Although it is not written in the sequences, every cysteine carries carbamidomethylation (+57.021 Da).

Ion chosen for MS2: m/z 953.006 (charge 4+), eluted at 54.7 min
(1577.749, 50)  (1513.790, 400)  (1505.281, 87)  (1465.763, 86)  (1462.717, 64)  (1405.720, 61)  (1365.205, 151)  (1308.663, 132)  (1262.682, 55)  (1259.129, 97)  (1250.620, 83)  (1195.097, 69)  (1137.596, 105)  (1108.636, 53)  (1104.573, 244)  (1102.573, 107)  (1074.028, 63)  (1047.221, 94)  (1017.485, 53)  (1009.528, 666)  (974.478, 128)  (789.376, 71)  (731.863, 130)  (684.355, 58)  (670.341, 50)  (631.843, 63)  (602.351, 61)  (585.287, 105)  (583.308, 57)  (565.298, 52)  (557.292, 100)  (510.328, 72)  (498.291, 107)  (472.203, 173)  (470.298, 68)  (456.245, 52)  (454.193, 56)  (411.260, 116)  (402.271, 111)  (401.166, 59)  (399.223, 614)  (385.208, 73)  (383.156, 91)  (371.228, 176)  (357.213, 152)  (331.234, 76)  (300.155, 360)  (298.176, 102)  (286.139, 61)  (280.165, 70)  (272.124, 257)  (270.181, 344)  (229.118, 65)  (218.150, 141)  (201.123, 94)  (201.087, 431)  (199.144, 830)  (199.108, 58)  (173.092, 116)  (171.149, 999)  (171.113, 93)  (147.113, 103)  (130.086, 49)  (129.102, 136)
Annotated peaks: 147.113 y1+, 218.150 y2+, 331.234 y3+, 402.271 y4+, 602.351 y6+, 974.478 y9+, 1102.573 y10+, 1462.717 y13+, 731.863 y13++, 1577.749 y14+, 789.376 y14++, 1017.485 y18++, 1074.028 y19++, 1195.097 y21++, 1259.129 y22++, 1308.663 y23++, 1365.205 y24++, 1513.790 y27++, 1009.528 y27+++, 1047.221 y28+++, 1104.573 y30+++, 1137.596 y31+++, 199.144 b2+, 270.181 b3+, 399.223 b4+, 498.291 b5+, 670.341 b7+, 129.102 y1-H2O+, 130.086 y1-NH3+, 201.123 y2-NH3+, 1250.620 y22-NH3++, 1405.720 y25-H2O++, 1505.281 y27-NH3++, 171.149 a2+, 371.228 a4+, 470.298 a5+, 171.113 VA internal, 173.092 AE-CO internal, 199.108 PT internal, 201.087 AE internal, 229.118 EV internal, 272.124 VGD internal, 280.165 PTV-H2O internal, 286.139 EVG internal, 298.176 PTV internal, 300.155 VAE internal, 357.213 KID internal, 385.208 VGDI internal, 401.166 EVGD internal, 411.260 IPTV internal, 510.328 PTVLV internal
Likeliest peptide: VVAEVGDIPTVLVQNKIDLLDDSCIKNEEAEALAK, probability 99%
Mods: only the fixed ones | Elemental formula: C165H278N42O58S | Matched intensity: 90% | Bond coverage: 21 of 34 | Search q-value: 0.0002 | Species: Homo sapiens

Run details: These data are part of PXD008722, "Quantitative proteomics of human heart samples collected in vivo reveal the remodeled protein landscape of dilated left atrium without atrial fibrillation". Organism(s): Homo sapiens. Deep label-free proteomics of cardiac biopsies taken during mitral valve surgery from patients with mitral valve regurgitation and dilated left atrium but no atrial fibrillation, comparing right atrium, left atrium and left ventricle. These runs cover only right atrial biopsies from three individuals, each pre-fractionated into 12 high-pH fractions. Sample conditions: material: right atrium biopsy; clinical group: mitral valve regurgitation; fraction: 9. Proteolysis: trypsin. MS2 spectra: HCD, acquired on Q Exactive.